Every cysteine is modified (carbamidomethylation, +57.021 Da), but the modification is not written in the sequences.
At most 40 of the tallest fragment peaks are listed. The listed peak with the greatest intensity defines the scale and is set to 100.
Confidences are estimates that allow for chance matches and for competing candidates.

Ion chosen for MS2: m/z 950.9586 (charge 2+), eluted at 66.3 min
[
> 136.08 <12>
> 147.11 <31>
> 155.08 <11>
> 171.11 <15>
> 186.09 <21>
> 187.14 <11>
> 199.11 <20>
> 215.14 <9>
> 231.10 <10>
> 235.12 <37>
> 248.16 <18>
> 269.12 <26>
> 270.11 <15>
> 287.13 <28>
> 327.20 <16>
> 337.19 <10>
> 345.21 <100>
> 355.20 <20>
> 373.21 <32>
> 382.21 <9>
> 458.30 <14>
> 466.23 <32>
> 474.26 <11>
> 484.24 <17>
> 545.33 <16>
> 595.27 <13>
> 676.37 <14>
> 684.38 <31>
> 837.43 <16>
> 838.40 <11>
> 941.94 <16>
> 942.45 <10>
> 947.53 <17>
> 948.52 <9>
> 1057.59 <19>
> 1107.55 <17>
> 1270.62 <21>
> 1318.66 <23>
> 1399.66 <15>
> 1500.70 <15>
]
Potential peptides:
1) QGTLTEYCGTLMSLPTK selected as M+1 | 90%
Monoisotopic mass: 1898.9118 Da; Backbone bonds with an ion: 13 of 16; From protein: Putative neutrophil cytosol factor 1B (NCF1B, A6NI72); Order not fixed by the main ion series: Q1-G2, G9-L11
Explained peaks: {"136.08": "immonium Y", "147.11": "y1", "171.11": "internal PT-CO", "186.09": "b2", "187.14": "internal TL-CO", "199.11": "internal PT", "215.14": "internal TL", "231.10": "internal TE", "248.16": "y2", "269.12": "b3-H2O", "270.11": "b3-NH3", "287.13": "b3", "327.20": "y3-H2O", "345.21": "y3", "373.21": "internal GTLT", "382.21": "b4-H2O", "458.30": "y4", "484.24": "b5-NH3", "545.33": "y5", "676.37": "y6", "947.53": "y9", "1107.55": "y10", "1270.62": "y11", "1399.66": "y12", "1500.70": "y13"}

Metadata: Sample source (organism): Homo sapiens. Conditions of this sample: clinical group: rheumatoid arthritis; material: CD8+ T cells; treatment: tocilizumab; time: 4 months; method: LC-MS/MS Q Exactive. For these spectra the fragmentation method was HCD.